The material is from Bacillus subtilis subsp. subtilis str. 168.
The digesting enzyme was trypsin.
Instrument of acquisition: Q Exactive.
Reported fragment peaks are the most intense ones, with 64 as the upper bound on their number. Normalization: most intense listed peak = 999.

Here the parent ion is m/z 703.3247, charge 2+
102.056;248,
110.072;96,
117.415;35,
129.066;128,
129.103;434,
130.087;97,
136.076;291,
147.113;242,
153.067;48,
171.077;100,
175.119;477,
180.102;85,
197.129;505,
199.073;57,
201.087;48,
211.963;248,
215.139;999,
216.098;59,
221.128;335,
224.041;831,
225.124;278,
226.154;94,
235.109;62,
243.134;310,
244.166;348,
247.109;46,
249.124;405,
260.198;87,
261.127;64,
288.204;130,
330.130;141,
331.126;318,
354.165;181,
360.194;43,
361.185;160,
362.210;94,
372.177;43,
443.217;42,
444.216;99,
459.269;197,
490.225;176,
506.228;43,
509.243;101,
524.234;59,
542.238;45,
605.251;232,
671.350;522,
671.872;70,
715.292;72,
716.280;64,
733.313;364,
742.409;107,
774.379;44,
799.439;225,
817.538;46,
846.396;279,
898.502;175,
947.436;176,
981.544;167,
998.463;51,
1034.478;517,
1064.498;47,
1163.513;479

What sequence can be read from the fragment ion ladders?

Precursor neutral mass is 1404.635 Da (m/z 703.3247, charge state 2+).

y series | from C-terminus | start H2O + H+ (19.018):
y1 175.119: +156.101 = R
y 361.185: +186.066 = a gap that fits W, or A + D, or E + G (order open)
y 490.225: +129.040 = E
y 605.251: +115.026 = D
y 733.313: +128.062 = Q
y 846.396: +113.083 = L/I
y 947.436: +101.040 = T
y 1034.478: +87.042 = S
y 1163.513: +129.035 = E
Whole peptide (MH+) minus the last y ion: 242.13 = a gap that fits E + L/I, or K + N (order open)

b series, N-terminal end first, starting from the mass of a proton (1.007):
b2 243.134: +242.127 = a gap that fits E + L/I, or K + N (order open)
b3 372.177: +129.043 = E

The steps fix [242.127]ESTLQDE[186.066]R, where a mass stands for residues that they leave open. Read L as L or I.

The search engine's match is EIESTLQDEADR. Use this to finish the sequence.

EI accounts for the 242.127 gap (calc. 242.127).
AD accounts for the 186.066 gap (calc. 186.064).
Its calculated mass is 1404.637 Da, and the precursor gives 1404.635.

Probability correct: 99%
Interpreted peaks: 102.06 is a1, 175.12 is y1, 201.09 is EA internal, 215.14 is a2, 225.12 is b2-H2O, 243.13 is b2, 354.17 is b3-H2O, 361.19 is y3, 372.18 is b3, 490.23 is y4, 542.24 is b5-H2O, 605.25 is y5, 715.29 is y6-H2O, 716.28 is y6-NH3, 733.31 is y6, 846.40 is y7, 947.44 is y8, 1034.48 is y9, 1163.51 is y10